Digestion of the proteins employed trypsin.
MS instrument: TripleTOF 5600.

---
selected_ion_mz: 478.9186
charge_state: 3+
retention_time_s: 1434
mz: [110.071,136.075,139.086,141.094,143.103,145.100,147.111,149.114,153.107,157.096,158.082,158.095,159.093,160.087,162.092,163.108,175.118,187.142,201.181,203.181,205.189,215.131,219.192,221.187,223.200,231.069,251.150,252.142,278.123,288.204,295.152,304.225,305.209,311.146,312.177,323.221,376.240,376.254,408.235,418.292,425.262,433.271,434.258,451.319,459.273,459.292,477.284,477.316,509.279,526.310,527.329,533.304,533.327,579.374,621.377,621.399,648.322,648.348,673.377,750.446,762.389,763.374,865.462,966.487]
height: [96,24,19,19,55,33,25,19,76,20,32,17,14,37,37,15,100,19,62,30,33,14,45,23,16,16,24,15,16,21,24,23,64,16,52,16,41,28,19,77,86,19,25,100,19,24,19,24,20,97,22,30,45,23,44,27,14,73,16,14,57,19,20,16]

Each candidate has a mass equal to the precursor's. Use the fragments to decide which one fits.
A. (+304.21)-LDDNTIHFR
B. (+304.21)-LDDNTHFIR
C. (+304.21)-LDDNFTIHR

C; (+304.21)-LDDNFTIHR.

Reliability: very likely
Peak assignments: 175.118 y(1); 526.310 y(4); 110.071 imm(H); 425.262 y(3); 418.292 b(1); 648.348 b(3); 305.209 cleaved tag; 762.389 b(4); 312.177 y(2); 533.327 b(2); 295.152 y(2)-NH3; 509.279 y(4)-NH3; 408.235 y(3)-NH3; 158.095 y(1)-NH3; 673.377 y(5)